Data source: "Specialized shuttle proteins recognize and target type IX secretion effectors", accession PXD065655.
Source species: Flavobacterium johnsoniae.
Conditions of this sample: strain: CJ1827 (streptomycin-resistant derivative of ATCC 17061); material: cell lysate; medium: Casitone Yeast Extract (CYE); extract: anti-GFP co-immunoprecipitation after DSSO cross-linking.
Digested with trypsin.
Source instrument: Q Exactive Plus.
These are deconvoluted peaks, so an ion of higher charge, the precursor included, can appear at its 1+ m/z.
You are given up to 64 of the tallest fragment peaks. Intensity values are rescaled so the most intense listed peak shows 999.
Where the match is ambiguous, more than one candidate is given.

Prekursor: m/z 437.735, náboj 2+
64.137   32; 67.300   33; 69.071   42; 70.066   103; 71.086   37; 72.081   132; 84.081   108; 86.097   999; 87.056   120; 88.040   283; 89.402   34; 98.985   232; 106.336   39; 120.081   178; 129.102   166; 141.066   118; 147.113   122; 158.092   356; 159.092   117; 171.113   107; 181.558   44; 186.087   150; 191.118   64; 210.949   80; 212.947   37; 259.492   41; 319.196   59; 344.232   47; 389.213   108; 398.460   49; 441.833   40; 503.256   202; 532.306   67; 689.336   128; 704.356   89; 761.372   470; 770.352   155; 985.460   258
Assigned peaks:
86.097  immonium L/I
761.372  y8
88.040  immonium D
129.102  y1-H2O
72.081  immonium V
147.113  y1
87.056  immonium N
84.081  immonium K-NH3
171.113  b2
704.356  y7
532.306  y5
319.196  y3
Proposed sequence: LGGDVNATK
P(correct): 0.99
Intensity explained: 50%
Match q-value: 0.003
Measured neutral mass: 873.455 Da
Termini: one end was not made by the enzyme